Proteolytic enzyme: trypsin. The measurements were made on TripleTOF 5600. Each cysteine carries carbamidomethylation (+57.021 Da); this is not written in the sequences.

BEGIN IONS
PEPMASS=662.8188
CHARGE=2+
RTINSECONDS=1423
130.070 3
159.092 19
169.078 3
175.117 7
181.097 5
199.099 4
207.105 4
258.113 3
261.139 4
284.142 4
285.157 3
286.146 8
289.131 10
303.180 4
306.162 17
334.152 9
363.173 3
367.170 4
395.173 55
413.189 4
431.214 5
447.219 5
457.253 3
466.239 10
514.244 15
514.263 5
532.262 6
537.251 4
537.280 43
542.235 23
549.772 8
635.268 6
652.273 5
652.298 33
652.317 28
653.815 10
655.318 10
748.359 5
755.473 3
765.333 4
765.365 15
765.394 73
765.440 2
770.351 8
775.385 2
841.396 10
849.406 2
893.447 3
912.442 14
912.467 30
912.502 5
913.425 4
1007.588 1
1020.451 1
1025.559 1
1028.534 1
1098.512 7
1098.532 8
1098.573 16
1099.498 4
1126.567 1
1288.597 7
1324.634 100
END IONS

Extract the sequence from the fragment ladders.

A neutral mass of 1323.623 Da follows from the precursor at m/z 662.8188 with charge 2+.

From the C-terminus, the y series, with water plus one proton (19.018) as its origin:
y1 175.117: +156.099 = R
y2 303.180: +128.063 = Q
y3 466.239: +163.059 = Y
y4 537.280: +71.041 = A
y5 652.298: +115.018 = D
y6 765.394: +113.096 = L/I
y7 912.467: +147.073 = F
y8 1098.532: +186.065 = W
Taking the last y ion from MH+ leaves 226.10 = maybe E + P; order not shown

Sequence with mass gaps: <gap 226.10>WFLDAYQR. Leu and Ile weigh the same, so both are written L.

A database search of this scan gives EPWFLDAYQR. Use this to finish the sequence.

226.10 Da is EP, whose residues add up to 226.095.
The peptide's calculated mass is 1323.625 Da.

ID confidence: very high, 99%
Peak assignments:
  1324.634 p
  765.394 y6
  395.173 b3-H2O
  537.280 y4
  652.298 y5
  912.467 y7
  542.235 b4-H2O
  159.092 imm W
  466.239 y3
  653.815 p-H2O++
  655.318 b5-H2O
  841.396 b7-H2O
  770.351 b6-H2O
  1098.532 y8
  549.772 y8++
  286.146 y2-NH3
  175.117 y1
  635.268 y5-NH3
  748.359 y6-NH3
  413.189 b3
  284.142 internal-PW
  303.180 y2